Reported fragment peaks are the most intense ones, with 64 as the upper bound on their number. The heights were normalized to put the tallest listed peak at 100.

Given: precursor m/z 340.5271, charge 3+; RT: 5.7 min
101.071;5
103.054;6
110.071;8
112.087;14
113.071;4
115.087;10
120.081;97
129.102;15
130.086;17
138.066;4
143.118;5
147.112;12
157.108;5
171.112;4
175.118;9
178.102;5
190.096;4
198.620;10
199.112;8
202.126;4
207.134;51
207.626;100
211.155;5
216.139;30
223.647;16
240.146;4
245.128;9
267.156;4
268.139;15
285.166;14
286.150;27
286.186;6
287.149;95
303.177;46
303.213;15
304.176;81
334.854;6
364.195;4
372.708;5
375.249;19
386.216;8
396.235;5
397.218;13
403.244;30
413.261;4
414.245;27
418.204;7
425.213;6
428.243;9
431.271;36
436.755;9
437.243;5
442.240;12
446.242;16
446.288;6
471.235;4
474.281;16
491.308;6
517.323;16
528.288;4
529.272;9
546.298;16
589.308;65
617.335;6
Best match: FRVADQRK
Chance of being right: 90%
Runners-up: none
Calculated monoisotopic mass: 1018.5672 Da
Explained intensity: 73%
Bond coverage: 7 of 7
Species: Homo sapiens
Residues the ladder does not order: none
Fragment matches:
101.071 Imm-Q
112.087 Imm-R-NH3
120.081 Imm-F
129.102 y1-H2O
130.086 y1-NH3
143.118 VA-CO internal
147.112 y1
171.112 VA internal
202.126 b3 2+
207.626 y3-NH3 2+
216.139 y3 2+
285.166 QR internal
286.150 b5-H2O 2+
286.186 y2-NH3
287.149 b2-NH3
303.213 y2
304.176 b2
334.854 precursor-NH3 3+
375.249 a3
386.216 b3-NH3
403.244 b3
413.261 y3-H2O
414.245 y3-NH3
428.243 y7-NH3 2+
431.271 y3
436.755 y7 2+
442.240 RVAD internal
446.288 a4
474.281 b4
528.288 y4-H2O
529.272 y4-NH3
546.298 y4
589.308 b5
617.335 y5

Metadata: Sample origin: Homo sapiens. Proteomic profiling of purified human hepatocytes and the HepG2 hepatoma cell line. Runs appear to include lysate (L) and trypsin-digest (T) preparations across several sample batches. Recorded for this sample: method: Q Exactive, LC-MS/MS. Proteins were subjected to digestion with trypsin. Fragmentation was done with HCD.